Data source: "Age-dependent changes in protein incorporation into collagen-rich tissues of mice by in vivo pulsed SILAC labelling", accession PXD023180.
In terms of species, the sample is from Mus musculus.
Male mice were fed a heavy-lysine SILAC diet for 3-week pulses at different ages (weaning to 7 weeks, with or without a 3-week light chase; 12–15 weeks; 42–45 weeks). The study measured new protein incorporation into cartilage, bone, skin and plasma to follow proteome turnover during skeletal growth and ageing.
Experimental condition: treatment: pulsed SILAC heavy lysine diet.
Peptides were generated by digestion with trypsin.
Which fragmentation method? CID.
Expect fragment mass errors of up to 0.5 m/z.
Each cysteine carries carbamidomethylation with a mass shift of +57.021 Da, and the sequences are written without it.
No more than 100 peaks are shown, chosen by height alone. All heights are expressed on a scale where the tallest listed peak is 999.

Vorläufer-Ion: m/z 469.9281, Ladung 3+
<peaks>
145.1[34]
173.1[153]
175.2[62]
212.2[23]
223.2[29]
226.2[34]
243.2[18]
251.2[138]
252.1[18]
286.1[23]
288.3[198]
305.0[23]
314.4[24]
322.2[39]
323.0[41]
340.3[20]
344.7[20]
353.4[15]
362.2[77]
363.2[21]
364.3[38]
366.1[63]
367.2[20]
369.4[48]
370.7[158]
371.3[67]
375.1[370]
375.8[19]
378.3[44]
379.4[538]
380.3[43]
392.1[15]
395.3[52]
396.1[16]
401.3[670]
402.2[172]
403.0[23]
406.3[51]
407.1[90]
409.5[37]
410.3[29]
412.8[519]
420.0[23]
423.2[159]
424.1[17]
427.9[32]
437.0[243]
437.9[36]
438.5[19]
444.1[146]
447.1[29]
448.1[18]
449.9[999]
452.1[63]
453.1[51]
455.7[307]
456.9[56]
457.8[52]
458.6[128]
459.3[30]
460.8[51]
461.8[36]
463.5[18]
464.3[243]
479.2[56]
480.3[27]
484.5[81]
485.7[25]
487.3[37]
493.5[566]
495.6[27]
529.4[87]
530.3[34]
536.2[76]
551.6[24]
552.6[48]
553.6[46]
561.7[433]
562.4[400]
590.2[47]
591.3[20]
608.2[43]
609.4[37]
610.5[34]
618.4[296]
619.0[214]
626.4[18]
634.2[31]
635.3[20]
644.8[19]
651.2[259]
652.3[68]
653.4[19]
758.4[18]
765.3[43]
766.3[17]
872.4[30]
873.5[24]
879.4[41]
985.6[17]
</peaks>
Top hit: (+43.01)-ELHLDNNKLLR, probability 90%
Modified residues: carbamylation on the N-terminus
Molecular formula: C60H102N20O19
Mass error: -0.4 ppm
Share of listed intensity explained: 55%
Cleavages seen: 10 of 10
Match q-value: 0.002
Source protein: Decorin (Dcn, P28654)
Location: 268-278
Taxon: Mus musculus
Neutral mass: 1406.762 Da
Ion assignments:
y(1)	175.2
y(2)	288.3
y(3)	401.3
y(4)	529.4
y(6)++	379.4
y(7)++	437.0
y(8)++	493.5
y(9)++	561.7
y(9)+++	375.1
y(10)++	618.4
y(10)+++	412.8
b(1)	173.1
b(3)	423.2
b(4)	536.2
b(5)	651.2
b(6)	765.3
b(7)	879.4
y(8)-H2O++	484.5
a(3)	395.3
y(6)-NH3++ or y(6)-H2O++	370.7
parent-H2O+++	464.3
y(3) iso1	402.2
b(3) iso1	424.1
y(4) iso1	530.3
b(5) iso1	652.3
b(6) iso1	766.3